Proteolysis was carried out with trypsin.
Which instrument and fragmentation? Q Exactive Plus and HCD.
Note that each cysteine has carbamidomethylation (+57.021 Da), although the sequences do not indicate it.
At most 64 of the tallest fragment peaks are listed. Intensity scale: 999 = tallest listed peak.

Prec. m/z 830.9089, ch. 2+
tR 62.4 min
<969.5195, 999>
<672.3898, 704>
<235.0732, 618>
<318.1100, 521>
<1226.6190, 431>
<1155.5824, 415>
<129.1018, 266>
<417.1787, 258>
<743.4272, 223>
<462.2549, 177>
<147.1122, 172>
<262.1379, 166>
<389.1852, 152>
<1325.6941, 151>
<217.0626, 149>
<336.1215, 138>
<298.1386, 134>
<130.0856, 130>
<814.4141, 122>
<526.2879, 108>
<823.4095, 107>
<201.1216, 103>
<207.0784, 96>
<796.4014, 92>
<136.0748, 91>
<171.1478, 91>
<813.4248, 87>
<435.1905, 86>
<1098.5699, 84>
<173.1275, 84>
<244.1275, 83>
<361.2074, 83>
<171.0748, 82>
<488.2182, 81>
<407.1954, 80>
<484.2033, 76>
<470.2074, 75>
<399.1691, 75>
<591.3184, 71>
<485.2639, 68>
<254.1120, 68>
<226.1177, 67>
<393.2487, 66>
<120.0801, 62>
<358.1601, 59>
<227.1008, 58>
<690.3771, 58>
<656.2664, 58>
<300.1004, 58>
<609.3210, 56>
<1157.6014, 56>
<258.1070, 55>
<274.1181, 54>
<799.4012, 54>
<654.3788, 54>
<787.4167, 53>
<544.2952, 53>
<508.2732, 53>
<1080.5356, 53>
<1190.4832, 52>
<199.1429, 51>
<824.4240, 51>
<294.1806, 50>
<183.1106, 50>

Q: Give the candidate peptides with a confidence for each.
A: M(ox)STVAGEPEAPLTVN(deam)K (99%)

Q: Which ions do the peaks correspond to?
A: 129.10 is y1-H2O+ | 130.09 is y1-NH3+ | 147.11 is y1+ | 171.07 is b2-CH4SO+ | 173.13 is internal TV-CO | 183.11 is internal TV-H2O | 201.12 is internal TV | 207.08 is a2+ | 217.06 is b2-H2O+ | 227.10 is internal EP | 235.07 is b2+ | 244.13 is y2-H2O+ | 258.11 is internal AGE | 262.14 is y2+ | 298.14 is internal PEA | 318.11 is b3-H2O+ | 336.12 is b3+ | 361.21 is y3+ | 407.20 is a4+ | 417.18 is b4-H2O+ | 435.19 is b4+ | 462.25 is y4+ | 485.26 is y9++ | 488.22 is b5-H2O+ | 508.27 is internal PEAPL | 526.29 is internal PLTVN(deam) | 609.32 is internal PEAPLT | 654.38 is y6-H2O+ | 672.39 is y6+ | 743.43 is y7+ | 969.52 is y9+ | 1098.57 is y10+ | 1155.58 is y11+ | 1226.62 is y12+ | 1325.69 is y13+

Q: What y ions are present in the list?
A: y1, y2, y3, y4, y6, y7, y9, y10, y11, y12 and y13.